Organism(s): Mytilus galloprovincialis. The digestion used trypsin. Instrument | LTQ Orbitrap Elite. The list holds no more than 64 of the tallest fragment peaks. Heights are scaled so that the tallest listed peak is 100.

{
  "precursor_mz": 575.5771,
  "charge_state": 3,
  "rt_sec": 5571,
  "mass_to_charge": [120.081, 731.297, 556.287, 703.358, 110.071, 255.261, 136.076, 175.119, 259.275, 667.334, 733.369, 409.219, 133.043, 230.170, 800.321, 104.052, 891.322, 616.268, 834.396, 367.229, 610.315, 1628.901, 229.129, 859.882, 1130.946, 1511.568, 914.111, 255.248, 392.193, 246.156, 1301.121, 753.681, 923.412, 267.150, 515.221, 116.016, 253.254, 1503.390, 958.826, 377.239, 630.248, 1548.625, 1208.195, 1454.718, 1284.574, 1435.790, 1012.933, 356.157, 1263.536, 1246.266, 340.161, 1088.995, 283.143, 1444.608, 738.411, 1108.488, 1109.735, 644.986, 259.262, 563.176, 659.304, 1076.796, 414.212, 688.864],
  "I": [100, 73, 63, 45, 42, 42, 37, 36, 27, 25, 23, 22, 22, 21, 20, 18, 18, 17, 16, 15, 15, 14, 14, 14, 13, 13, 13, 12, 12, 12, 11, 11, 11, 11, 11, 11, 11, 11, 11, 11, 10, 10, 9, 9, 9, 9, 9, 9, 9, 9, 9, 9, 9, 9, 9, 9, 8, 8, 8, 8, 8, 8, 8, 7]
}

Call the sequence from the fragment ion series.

The precursor sits at m/z 575.5771 with charge 3+, so the neutral mass is 1723.709 Da.

y-ion series, C-terminus onward, starting at 19.018 (water plus a proton):
y1 175.119: +156.101 = R
y2 246.156: +71.037 = A
y3 409.219: +163.063 = Y
y4 556.287: +147.068 = F
y5 703.358: +147.071 = F
y6 834.396: +131.038 = M
Subtract the last y ion from the whole peptide (MH+): 890.32 = a stretch that the mass alone does not identify

In the b series, reading runs from the N-terminus and begins at a proton (1.007):
b ion 616.268: +615.261 = a stretch that the mass alone does not identify
b ion 731.297: +115.029 = D
b ion 891.322: +160.025 = C(+57.02)

Putting the steps together: (615.261 Da)DC[Carbamidomethyl]MFFYAR. This is not a full sequence.

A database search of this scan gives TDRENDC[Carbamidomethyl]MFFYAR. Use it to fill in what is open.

Gap 615.261 -> TDREN (615.261)
The peptide's calculated mass is 1723.708 Da.

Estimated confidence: high
Fragment annotation: imm M = 104.05, imm F = 120.08, imm C(cam) = 133.04, imm Y = 136.08, y1+ = 175.12, y2-NH3+ = 229.13, y2+ = 246.16, b3-NH3+ = 356.16, y3-NH3+ = 392.19, y3+ = 409.22, DREN internal = 515.22, y4+ = 556.29, b5+ = 616.27, y5+ = 703.36, b6+ = 731.30, y6+ = 834.40, b7+ = 891.32